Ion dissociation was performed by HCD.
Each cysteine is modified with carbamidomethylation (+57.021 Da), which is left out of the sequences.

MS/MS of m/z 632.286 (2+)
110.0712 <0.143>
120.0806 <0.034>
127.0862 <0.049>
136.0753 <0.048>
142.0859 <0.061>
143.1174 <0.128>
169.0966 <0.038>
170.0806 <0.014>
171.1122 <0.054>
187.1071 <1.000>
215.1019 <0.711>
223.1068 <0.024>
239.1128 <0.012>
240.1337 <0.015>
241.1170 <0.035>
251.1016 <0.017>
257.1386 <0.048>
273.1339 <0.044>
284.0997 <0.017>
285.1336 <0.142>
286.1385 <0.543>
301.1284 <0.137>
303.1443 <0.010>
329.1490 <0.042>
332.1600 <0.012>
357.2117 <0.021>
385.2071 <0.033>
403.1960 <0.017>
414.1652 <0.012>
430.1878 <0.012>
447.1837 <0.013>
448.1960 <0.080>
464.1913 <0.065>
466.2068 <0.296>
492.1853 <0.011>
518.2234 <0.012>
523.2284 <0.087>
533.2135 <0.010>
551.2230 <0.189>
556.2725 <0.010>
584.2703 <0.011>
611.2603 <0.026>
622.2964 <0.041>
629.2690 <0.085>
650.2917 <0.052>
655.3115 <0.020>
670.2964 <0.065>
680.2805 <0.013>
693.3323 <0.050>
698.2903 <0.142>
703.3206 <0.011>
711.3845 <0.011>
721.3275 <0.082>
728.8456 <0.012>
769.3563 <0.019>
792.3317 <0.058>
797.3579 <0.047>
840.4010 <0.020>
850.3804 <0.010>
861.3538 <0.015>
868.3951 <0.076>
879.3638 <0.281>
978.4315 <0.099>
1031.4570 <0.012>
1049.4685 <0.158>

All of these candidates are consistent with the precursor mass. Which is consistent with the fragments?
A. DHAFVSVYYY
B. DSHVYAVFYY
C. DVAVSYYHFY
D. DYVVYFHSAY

Result: C, DVAVSYYHFY. Number of matched b and y ions: 1 for A, 0 for B, 10 for C and 0 for D.

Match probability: 0.99
Peak annotations: 329.1490 -> y2 +FY, 466.2068 -> y3 +H, 629.2690 -> y4 +Y, 792.3317 -> y5 +Y, 879.3638 -> y6 +S, 978.4315 -> y7 +V, 1049.4685 -> y8 +A, 215.1019 -> b2 +DV, 286.1385 -> b3 +A, 385.2071 -> b4 +V, 448.1960 -> y3-H2O, 611.2603 -> y4-H2O, 861.3538 -> y6-H2O, 1031.4570 -> y8-H2O, 187.1071 -> a2, 357.2117 -> a4, 143.1174 -> int. VA-CO, 171.1122 -> int. VA, 223.1068 -> int. SY-CO, 251.1016 -> int. SY, 257.1386 -> int. HF-CO, 273.1339 -> int. YH-CO, 285.1336 -> int. HF, 301.1284 -> int. YH, 414.1652 -> int. SYY, 464.1913 -> int. YYH, 551.2230 -> int. SYYH, 110.0712 -> H immonium, 120.0806 -> F immonium, 136.0753 -> Y immonium